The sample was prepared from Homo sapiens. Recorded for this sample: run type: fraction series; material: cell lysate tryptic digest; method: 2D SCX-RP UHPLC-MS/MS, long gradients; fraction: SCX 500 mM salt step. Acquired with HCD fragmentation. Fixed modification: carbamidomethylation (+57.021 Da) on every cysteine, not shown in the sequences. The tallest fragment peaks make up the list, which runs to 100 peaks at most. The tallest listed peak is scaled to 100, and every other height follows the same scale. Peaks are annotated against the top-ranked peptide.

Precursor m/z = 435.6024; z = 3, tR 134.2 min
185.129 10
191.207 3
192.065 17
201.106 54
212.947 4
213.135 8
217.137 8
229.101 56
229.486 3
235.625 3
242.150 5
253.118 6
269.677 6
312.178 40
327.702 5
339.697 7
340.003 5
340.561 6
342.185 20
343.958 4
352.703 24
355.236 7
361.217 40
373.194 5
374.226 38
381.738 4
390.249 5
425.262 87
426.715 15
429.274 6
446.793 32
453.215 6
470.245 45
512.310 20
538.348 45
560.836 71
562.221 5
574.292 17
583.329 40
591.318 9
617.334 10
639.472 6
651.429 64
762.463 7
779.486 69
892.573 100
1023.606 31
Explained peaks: {"185.13": "b2", "201.11": "int PM-CO", "213.14": "y3^2+", "229.10": "int PM", "242.15": "int LQ", "269.68": "y4^2+", "312.18": "y2", "342.19": "int IPM", "355.24": "int LQL", "374.23": "y9^3+", "381.74": "y6-NH3^2+", "390.25": "y6^2+", "425.26": "y3", "446.79": "y7^2+", "470.25": "int PMLQ", "512.31": "y8^2+", "538.35": "y4", "560.84": "y9^2+", "583.33": "int PMLQL", "651.43": "y5", "762.46": "y6-NH3", "779.49": "y6", "892.57": "y7", "1023.61": "y8"}
Peptide call: AIPMLQLLLHR, probability 0.99
PTMs: none
Chemical formula: C60H105N17O13S
Monoisotopic mass: 1303.7798 Da
Error: +4.2 ppm
Share of listed intensity explained: 80%
Bonds covered: 8 of 10
Protein: Probable ATP-dependent RNA helicase DDX56 (DDX56, Q9NY93)
Location: 62-72
Species: Homo sapiens
Stretches of unproven order: A1-I2, H10-R11